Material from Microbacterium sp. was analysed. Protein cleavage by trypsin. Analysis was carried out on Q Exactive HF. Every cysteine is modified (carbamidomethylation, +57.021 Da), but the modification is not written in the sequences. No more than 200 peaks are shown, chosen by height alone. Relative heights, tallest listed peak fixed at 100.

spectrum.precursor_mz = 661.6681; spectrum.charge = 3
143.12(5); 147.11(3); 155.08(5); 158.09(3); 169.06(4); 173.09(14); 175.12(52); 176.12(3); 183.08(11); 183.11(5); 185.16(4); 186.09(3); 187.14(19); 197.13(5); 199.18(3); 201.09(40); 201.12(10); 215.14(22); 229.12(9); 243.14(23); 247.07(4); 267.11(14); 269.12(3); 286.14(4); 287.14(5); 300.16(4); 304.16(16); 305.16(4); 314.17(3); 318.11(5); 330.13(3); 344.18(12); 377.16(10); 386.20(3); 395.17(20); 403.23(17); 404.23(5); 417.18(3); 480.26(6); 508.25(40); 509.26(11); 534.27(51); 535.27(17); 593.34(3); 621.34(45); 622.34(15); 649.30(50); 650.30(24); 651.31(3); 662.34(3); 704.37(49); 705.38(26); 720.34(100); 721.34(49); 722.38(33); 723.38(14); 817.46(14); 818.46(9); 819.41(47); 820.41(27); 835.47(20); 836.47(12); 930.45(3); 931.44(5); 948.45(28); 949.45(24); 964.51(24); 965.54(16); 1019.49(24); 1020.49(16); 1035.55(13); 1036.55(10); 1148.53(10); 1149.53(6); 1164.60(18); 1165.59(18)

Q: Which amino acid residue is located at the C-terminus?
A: R (arginine).

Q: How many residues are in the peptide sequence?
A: The peptide is 17 residues long.

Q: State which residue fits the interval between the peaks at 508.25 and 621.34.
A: Measured gap 113.09 versus residue mass 113.08: a match to leucine or isoleucine (L/I).

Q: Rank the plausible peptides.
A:
* HEQIITLEAEVADMVER (confidence 99%)

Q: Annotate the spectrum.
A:
720.34	y6+
175.12	y1+
534.27	y4+
649.30	y5+
704.37	b6-H2O+
721.34	y6+ 13C
819.41	y7+
621.34	b5+
508.25	b4+
201.09	int(EA)
722.38	b6+
948.45	y8+
820.41	y7+ 13C
705.38	b6-H2O+ 13C
949.45	y8+ 13C
650.30	y5+ 13C
964.51	b8+
1019.49	y9+
243.14	int(LE)
215.14	int(IT)
395.17	b3+
835.47	b7+
187.14	int(IT-CO)
1164.60	b10+
1165.59	b10+ 13C
535.27	y4+ 13C
403.23	y3+
304.16	y2+
1020.49	y9+ 13C
622.34	b5+ 13C
267.11	b2+
723.38	b6+ 13C
173.09	int(EA-CO)
817.46	b7-H2O+
1035.55	b9+
836.47	b7+ 13C
344.18	int(TLE)
509.26	b4+ 13C
183.08	int(EA-H2O)
201.12	int(EV-CO)
377.16	b3-H2O+
1036.55	b9+ 13C
1148.53	y10+
229.12	int(EV)
818.46	b7-H2O+ 13C
1149.53	y10+ 13C
480.26	a4+
197.13	int(IT-H2O)
404.23	y3+ 13C
287.14	y2-NH3+
318.11	int(ADM)
286.14	int(VAD)
247.07	int(DM)
300.16	int(AEV)
651.31	y5+ 13C2
314.17	int(LEA)
417.18	int(VADM)
330.13	int(EAE)
386.20	y3-NH3+
176.12	y1+ 13C
158.09	y1-NH3+

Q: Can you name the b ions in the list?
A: b2, b3, b4, b5, b6, b7, b8, b9 and b10.

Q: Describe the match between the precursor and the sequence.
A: theoretical_mz=661.6666; error=+2.3 ppm.

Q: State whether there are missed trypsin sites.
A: Zero missed sites.

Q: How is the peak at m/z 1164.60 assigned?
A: The ion at m/z 1164.60 is b10+, corresponding to the first 10 residues (HEQIITLEAE), charge 1+.